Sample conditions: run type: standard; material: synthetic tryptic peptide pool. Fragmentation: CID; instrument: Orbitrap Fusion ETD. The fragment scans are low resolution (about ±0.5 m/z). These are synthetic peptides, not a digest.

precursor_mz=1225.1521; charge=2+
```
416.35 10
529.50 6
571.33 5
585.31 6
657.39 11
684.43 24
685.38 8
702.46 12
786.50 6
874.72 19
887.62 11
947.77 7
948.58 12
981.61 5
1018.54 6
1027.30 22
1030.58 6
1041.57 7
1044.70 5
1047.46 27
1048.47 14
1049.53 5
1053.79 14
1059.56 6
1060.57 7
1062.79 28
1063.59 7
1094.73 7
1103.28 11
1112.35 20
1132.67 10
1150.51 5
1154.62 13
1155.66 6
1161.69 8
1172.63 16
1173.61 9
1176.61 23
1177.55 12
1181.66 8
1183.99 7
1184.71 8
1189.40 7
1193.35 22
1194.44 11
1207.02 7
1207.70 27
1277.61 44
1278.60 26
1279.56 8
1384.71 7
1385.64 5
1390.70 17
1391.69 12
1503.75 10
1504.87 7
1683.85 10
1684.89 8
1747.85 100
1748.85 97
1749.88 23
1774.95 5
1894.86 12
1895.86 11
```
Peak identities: 416.35: y4 | 529.50: y5 | 657.39: y6 | 786.50: y7 | 887.62: y8 | 1047.46: y9 | 1176.61: y10 | 1277.61: y11 | 1390.70: y12 | 1503.75: y13 | 1747.85: y15 | 874.72: y15^2 | 1894.86: y16 | 1027.30: y18^2 | 1062.79: y19^2 | 1112.35: y20^2 | 702.46: b7 | 1059.56: b10 | 1172.63: b11 | 1030.58: y9-NH3 | 1103.28: y20-H2O^2 | 684.43: b7-H2O | 1041.57: b10-H2O | 1154.62: b11-H2O | 1384.71: b13-H2O | 1774.95: b16-H2O | 685.38: b7-H2O+i | 1048.47: y9+i | 1173.61: b11+i | 1177.55: y10+i | 1278.60: y11+i | 1385.64: b13-H2O+i | 1391.69: y12+i | 1504.87: y13+i | 1748.85: y15+i | 1895.86: y16+i
Peptide: LIVAGTFPM(ox)LLTEC(cam)TEQLGLAR, probability 99%
Chemical formula: C108H181N27O33S2; Theoretical neutral mass: 2448.2757 Da; Precursor error: +5.7 ppm; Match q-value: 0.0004; Precursor neutral mass: 2448.290 Da; Order not fixed by the main ion series: G5-T6, P8-M9, G19-R22